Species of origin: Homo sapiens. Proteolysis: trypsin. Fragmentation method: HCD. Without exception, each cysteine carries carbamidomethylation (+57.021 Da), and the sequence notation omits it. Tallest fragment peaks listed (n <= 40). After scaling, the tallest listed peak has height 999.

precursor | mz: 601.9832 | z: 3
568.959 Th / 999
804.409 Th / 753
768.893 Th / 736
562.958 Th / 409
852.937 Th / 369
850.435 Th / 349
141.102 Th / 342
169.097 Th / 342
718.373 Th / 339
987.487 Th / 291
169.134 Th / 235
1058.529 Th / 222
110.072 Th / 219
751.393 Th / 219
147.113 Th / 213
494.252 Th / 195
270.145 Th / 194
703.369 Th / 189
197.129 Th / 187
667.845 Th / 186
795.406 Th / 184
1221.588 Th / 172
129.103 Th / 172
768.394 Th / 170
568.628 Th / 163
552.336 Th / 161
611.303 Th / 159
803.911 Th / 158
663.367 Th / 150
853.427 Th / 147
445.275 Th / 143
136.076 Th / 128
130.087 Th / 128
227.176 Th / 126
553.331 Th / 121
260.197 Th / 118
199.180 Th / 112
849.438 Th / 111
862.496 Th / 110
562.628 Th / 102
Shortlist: {"VPATTLYAHFEQ[Deamidated]ANIK": 0.80, "VPATTLYAHFEQAN[Deamidated]IK": 0.15}
The fragments leave the site open.
Taxon: Homo sapiens
Fragment annotation, assuming the first: 110.072 is imm H, 129.103 is y1-H2O, 130.087 is y1-NH3, 136.076 is imm Y, 141.102 is int(PA-CO), 147.113 is y1, 169.097 is int(PA), 169.134 is a2, 197.129 is b2, 260.197 is y2, 270.145 is int(PAT), 445.275 is y4, 494.252 is y8++, 568.959 is y15+++, 611.303 is y10++, 667.845 is y11++, 703.369 is y6, 718.373 is y12++, 768.893 is y13++, 795.406 is y14-H2O++, 804.409 is y14++, 850.435 is y7, 852.937 is y15++, 987.487 is y8, 1058.529 is y9, 1221.588 is y10